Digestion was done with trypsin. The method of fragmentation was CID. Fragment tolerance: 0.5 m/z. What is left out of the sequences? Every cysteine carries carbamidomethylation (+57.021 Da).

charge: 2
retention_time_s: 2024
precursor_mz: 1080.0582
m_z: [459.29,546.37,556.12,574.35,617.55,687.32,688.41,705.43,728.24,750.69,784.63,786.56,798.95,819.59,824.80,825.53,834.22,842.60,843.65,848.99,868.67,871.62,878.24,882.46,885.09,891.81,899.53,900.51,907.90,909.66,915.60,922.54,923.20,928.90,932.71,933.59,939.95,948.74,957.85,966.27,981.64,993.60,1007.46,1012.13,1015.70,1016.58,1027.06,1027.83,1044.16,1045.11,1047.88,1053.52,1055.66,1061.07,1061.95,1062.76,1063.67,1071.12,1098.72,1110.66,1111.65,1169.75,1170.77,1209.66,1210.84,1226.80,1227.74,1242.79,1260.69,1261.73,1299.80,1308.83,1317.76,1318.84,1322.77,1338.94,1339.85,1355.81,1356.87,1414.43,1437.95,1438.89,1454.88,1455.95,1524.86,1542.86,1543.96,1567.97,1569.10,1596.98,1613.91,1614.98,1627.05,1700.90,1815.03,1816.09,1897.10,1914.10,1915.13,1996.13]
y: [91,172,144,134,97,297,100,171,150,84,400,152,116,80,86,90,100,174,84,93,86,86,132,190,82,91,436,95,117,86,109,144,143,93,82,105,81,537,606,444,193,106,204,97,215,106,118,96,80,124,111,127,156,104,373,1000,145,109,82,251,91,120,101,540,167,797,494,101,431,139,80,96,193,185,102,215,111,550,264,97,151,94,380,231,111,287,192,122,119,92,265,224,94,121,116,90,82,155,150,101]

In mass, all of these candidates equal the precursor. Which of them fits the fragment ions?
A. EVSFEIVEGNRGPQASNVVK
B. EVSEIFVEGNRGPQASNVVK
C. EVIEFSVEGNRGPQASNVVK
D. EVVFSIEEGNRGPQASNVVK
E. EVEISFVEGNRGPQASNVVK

It's A: EVSFEIVEGNRGPQASNVVK. Number of matched b and y ions: 30 for A, 27 for B, 27 for C, 24 for D and 26 for E.

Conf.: near certain, 99%
Fragment annotation: y12 (1226.80), b18^2 (957.85), y13 (1355.81), y12 13C (1227.74), y18^2 (966.27), y9 (899.53), b11 (1260.69), y15^2 (784.63), y14 (1454.88), b14 (1542.86), b15 (1613.91), y13 13C (1356.87), y14 13C (1455.95), b15 13C (1614.98), y19^2 (1015.70), b12 (1317.76), b14 13C (1543.96), b12 13C (1318.84), y8 (842.60), y5 (546.37), b6 (705.43), y10 (1055.66), b18 or y18-17 (1914.10), b7-18 (786.56), y17^2 (922.54), b11 13C (1261.73), b5-18 (574.35), y15 (1567.97), b16 (1700.90), y11 (1169.75), y15 13C (1569.10), b17 (1815.03), b14-18 (1524.86), b8-18 (915.60), prec-18^2 (1071.12), b8 (933.59), y11 13C (1170.77), b11-18 (1242.79), b19-17 (1996.13), y6 (617.55), y9 13C (900.51), y4 (459.29), y8-17 (825.53), b17 13C (1816.09), y8 13C (843.65), b12-18 (1299.80)